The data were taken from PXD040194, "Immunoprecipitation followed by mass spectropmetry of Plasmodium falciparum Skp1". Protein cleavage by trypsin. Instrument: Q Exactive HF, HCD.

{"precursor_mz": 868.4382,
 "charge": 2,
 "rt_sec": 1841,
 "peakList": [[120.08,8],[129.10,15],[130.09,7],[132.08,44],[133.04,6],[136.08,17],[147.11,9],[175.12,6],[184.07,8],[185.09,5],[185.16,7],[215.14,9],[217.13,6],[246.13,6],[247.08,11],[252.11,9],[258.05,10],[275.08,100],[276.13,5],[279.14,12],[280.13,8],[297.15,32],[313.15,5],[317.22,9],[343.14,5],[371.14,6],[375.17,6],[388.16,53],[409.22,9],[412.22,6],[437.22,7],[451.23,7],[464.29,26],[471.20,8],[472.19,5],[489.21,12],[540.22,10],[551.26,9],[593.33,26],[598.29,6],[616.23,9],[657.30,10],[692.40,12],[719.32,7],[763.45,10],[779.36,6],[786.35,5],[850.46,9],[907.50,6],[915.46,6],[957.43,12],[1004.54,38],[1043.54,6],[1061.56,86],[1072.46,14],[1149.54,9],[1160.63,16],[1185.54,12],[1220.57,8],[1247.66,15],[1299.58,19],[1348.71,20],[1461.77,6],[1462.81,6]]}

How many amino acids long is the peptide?
The peptide has 17 residues.

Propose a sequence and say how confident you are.
  NC(cam)ITSVGPGSAVEFGLK [secure]

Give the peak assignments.
imm. F (120.08); y1-H2O (129.10); y1-NH3 (130.09); imm. C(cam) (133.04); y1 (147.11); IT internal (215.14); a2 (247.08); b2-NH3 (258.05); b2 (275.08); PGSA internal (313.15); y3 (317.22); b3-NH3 (371.14); C(cam)IT internal (375.17); b3 (388.16); PGSAV internal (412.22); y4 (464.29); b4-H2O (471.20); b4-NH3 (472.19); b4 (489.21); y5 (593.33); b6-H2O (657.30); y6 (692.40); y8 (850.46); y10 (1004.54); y11-H2O (1043.54); y11 (1061.56); y12 (1160.63); y13 (1247.66); y14 (1348.71)